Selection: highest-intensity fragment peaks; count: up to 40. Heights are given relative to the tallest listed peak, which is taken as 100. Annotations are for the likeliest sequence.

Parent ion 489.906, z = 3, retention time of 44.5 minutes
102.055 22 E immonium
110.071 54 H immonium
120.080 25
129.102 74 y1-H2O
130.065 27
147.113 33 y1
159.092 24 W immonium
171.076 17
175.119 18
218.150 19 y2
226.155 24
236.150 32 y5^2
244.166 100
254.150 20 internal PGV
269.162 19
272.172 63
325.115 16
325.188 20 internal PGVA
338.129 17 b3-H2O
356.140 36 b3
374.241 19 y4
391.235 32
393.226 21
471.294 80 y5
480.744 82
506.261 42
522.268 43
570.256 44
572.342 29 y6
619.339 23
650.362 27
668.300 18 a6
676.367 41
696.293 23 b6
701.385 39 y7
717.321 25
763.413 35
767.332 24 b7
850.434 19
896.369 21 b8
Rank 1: SMHPGWAETPGVAK
Reliability: 0.99
Close rivals: n/a
Theoretical neutral mass: 1466.6976 Da; Matched intensity: 45%; Bond coverage: 8 of 13; Measured neutral mass: 1466.696 Da; Stretches of unproven order: S1-H3, P4-W6, G11-V12

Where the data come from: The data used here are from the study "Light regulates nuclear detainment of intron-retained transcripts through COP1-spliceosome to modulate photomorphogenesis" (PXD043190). Organism: Arabidopsis thaliana. Sample conditions: genotype: DCS1 overexpression (YFP tag); treatment: immunoprecipitation bait DCS1 (YFP tag). The peptides result from digestion with trypsin. Setup: Orbitrap Fusion, HCD.